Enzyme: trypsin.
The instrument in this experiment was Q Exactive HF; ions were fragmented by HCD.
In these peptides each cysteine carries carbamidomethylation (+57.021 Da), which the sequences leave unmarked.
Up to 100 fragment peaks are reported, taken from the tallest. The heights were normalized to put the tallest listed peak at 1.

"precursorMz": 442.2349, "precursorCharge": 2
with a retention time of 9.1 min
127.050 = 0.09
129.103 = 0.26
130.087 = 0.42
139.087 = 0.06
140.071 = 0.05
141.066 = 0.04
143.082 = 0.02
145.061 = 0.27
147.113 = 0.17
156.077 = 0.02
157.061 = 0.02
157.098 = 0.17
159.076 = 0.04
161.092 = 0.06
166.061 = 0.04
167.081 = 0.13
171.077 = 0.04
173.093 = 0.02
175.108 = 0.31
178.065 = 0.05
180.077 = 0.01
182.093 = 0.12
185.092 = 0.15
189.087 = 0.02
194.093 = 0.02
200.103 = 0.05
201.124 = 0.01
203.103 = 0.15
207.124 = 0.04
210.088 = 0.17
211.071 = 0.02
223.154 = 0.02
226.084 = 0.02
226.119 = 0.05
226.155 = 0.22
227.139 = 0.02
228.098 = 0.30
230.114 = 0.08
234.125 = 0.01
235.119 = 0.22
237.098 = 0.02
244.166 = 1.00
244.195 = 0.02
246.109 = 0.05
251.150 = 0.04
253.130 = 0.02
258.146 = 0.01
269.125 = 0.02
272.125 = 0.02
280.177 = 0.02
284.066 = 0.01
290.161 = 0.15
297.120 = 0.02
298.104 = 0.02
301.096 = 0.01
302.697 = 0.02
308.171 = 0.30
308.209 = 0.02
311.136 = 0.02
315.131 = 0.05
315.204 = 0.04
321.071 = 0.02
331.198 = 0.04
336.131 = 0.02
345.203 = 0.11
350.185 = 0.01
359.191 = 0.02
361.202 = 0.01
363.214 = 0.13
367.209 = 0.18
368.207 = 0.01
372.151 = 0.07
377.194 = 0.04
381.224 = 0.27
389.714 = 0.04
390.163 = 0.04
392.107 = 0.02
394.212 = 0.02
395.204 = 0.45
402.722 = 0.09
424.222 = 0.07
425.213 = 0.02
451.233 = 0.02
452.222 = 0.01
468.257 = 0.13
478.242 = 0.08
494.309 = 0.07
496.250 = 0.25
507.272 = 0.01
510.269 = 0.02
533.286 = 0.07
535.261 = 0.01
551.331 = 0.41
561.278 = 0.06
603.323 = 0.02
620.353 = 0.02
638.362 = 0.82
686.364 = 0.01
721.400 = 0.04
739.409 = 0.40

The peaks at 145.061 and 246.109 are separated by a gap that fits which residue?
The two peaks differ by 101.048; this matches threonine (T), residue mass 101.048.

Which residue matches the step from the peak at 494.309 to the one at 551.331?
They sit 57.022 apart, and that matches glycine (G) (residue mass 57.021).

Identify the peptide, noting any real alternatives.
(carb)-TTSGIHPK (highly likely)

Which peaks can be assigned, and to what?
y1 at 147.113, y2 at 244.166, y3 at 381.224, y4 at 494.309, y5 at 551.331, y6 at 638.362, y7 at 739.409, b1 at 145.061, b2 at 246.109, b4 at 390.163, y1-18 at 129.103, y1-17 at 130.087, y2-18 at 226.155, y2-17 at 227.139, y3-18 at 363.214, y6-18 at 620.353, y7-18 at 721.400, y7-18^2 at 361.202, b2-18 at 228.098, b3-18 at 315.131, b4-18 at 372.151, int(TS-28) at 161.092, int(TS-18) at 171.077, int(TS) at 189.087, int(HP-28) at 207.124, int(IH-28) at 223.154, int(HP) at 235.119, int(IH) at 251.150, int(SGI) at 258.146, int(GIH) at 308.171, int(TSGI) at 359.191, int(SGIH) at 395.204